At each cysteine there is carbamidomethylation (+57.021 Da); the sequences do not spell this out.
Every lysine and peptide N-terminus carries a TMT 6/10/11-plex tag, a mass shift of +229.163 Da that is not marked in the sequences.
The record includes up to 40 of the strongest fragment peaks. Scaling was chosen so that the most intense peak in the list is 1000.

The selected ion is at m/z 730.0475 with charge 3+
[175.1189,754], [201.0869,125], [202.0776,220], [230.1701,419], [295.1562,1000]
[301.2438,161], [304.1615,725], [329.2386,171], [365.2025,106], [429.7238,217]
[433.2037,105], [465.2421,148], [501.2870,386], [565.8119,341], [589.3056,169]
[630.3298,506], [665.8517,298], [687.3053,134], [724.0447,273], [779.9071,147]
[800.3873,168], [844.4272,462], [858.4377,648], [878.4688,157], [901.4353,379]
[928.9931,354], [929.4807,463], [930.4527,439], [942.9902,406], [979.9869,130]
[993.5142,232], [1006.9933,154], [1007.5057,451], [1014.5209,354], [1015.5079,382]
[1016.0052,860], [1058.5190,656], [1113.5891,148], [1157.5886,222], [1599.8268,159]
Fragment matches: 175.1189 [y1]; 304.1615 [y2]; 433.2037 [y3]; 589.3056 [y4]; 295.1562 [y4²⁺]; 565.8119 [y9²⁺]; 665.8517 [y11²⁺]; 779.9071 [y13²⁺]; 844.4272 [y14²⁺]; 930.4527 [y16²⁺]; 329.2386 [b1]; 501.2870 [b3]; 630.3298 [b4]; 858.4377 [b6]; 929.4807 [b7]; 1058.5190 [b8]; 1157.5886 [b9]; 1599.8268 [b13]; 878.4688 [b14²⁺]; 942.9902 [b15²⁺]; 1007.5057 [b16²⁺]; 687.3053 [y5-NH3]; 800.3873 [y6-NH3]; 901.4353 [y7-NH3]; 1014.5209 [y8-NH3]; 1113.5891 [y9-NH3]; 301.2438 [a1]; 724.0447 [p-H2O³⁺]; 201.0869 [int. EA]; 230.1701 [tag ion]
ID: VGDEVEAEVLTLDREER
Estimated confidence: 0.99
Other contenders: none found
Modified residues: only the fixed ones
Formula: C89[13C]4H155N24[15N]O35
Calculated mass: 2187.1222 Da
Precursor mass error: -0.7 ppm
Matched intensity: 79%

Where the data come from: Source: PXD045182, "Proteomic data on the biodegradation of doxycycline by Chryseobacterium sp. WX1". Organism of origin: Chryseobacterium sp. P567. Conditions of this sample: strain: WX1; material: cells; time: 24 h; medium: doxycycline degradation medium. The proteins had been digested by trypsin. Instrument: Orbitrap Exploris 480; fragmentation: HCD.